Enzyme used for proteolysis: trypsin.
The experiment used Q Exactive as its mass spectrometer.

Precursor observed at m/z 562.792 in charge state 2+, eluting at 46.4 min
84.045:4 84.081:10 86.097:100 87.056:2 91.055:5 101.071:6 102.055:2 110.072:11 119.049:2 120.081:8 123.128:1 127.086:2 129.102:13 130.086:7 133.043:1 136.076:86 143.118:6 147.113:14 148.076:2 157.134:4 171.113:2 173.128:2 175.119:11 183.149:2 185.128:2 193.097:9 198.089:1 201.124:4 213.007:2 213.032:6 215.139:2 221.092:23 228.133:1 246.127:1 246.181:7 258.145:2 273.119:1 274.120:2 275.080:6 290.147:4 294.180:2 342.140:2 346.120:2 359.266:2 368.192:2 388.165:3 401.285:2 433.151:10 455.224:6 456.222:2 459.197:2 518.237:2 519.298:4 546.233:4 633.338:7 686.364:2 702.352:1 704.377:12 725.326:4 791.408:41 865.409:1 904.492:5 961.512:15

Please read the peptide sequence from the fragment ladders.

The neutral mass calculated from the precursor m/z 562.792 and charge 2+ is 1123.569 Da.

Reading from the C-terminal end, the y series starts at water plus a proton (19.018):
y1 147.113: +128.095 = K
y2 246.181: +99.068 = V
y3 359.266: +113.085 = L/I
y4 519.298: +160.032 = C(+57.02)
y5 633.338: +114.040 = N
y6 704.377: +71.039 = A
y7 791.408: +87.031 = S
y8 904.492: +113.084 = L/I
y9 961.512: +57.020 = G
What is left from the last y ion to MH+: 163.06 = Y

The peptide YGISANC[Carbamidomethyl]IVK is the match, with a theoretical mass of 1123.570 Da. The steps do not tell L from I, so the letters chosen there are not shown by the ladders.

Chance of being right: 99%
Explained peaks: 147.113: y1 | 246.181: y2 | 359.266: y3 | 519.298: y4 | 633.338: y5 | 704.377: y6 | 791.408: y7 | 904.492: y8 | 961.512: y9 | 221.092: b2 | 129.102: y1-H2O | 130.086: y1-NH3 | 193.097: a2 | 143.118: internal GI-CO | 171.113: internal GI | 173.128: internal IS-CO | 201.124: internal IS | 246.127: internal C[Carbamidomethyl]I-CO | 258.145: internal GIS | 273.119: internal SAN | 274.120: internal C[Carbamidomethyl]I | 275.080: internal NC[Carbamidomethyl] | 346.120: internal ANC[Carbamidomethyl] | 388.165: internal NC[Carbamidomethyl]I | 433.151: internal SANC[Carbamidomethyl] | 84.081: immonium K-NH3 | 86.097: immonium L/I | 87.056: immonium N | 133.043: immonium C(cam) | 136.076: immonium Y